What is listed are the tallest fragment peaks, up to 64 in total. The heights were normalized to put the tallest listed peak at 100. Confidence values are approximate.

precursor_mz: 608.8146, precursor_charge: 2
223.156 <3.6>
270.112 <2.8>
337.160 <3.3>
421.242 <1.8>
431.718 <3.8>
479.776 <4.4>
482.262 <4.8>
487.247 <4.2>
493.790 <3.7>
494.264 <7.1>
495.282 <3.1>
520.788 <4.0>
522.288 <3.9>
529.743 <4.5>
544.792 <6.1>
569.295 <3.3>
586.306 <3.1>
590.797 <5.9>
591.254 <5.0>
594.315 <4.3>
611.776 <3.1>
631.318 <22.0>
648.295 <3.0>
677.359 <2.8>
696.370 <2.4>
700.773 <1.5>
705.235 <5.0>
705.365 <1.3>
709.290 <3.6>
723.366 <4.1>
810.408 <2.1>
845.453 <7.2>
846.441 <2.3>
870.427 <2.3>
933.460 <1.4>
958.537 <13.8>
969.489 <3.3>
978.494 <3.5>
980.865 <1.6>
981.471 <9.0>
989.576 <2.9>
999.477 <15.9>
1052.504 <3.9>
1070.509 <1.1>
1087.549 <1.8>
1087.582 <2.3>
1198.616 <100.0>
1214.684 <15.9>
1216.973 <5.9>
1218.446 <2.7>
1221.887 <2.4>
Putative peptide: EELK[hydroxyisobutyryl]HFEAK (good, 90%)
Mods: hydroxyisobutyrylation on K4; Molecular formula: C55H85N13O18; Calculated monoisotopic mass: 1215.6136 Da; Explained intensity: 29%; Backbone bonds with an ion: 8 of 8; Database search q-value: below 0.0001; From protein: Alpha-2-macroglobulin receptor-associated protein (Lrpap1, P55302); Order not shown by the fragments: none
Assigned peaks:
494.26  y4
631.32  y5 +H
845.45  y6 +K[hydroxyisobutyryl]
958.54  y7 +L
479.78  y7++
1087.58  y8 +E
586.31  b4
723.37  b5 +H
870.43  b6 +F
999.48  b7 +E
1070.51  b8 +A
705.37  b5-H2O
981.47  b7-H2O
1052.50  b8-H2O

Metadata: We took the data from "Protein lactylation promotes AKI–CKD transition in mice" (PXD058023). Organism(s): Mus musculus. Sample conditions: material: kidney. The digesting enzyme was trypsin. For these measurements the instrument was timsTOF Pro. Fragments with a clear isotope pattern were recalculated as singly charged ions.